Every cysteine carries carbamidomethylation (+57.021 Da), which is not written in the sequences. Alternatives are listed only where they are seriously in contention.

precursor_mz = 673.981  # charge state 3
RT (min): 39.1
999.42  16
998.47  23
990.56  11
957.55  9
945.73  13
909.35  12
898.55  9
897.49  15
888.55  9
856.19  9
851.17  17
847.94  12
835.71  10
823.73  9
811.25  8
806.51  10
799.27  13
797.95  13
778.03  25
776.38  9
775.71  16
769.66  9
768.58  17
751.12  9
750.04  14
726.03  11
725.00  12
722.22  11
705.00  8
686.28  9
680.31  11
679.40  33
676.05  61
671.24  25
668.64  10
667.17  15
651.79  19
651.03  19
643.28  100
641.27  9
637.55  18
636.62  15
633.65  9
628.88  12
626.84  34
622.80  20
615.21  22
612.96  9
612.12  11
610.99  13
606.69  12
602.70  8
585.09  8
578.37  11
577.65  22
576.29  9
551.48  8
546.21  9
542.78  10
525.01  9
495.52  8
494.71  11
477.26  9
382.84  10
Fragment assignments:
477.26	y(4)
578.37	y(5) +T
897.49	y(18)++
671.24	b(6)
998.47	b(9) +VDI
999.42	b(9) isotope
Peptide call: EPNSENVDISSGGGVTGWKS
Estimated probability: 0.65
Competing matches: -
Measured neutral mass: 2018.921 Da

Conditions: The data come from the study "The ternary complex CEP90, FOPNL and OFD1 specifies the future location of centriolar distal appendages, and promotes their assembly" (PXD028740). Species of origin: Homo sapiens. Digestion was done with trypsin. Spectra were recorded on Orbitrap Fusion using CID fragmentation. The fragment scans are low resolution (about ±0.5 m/z).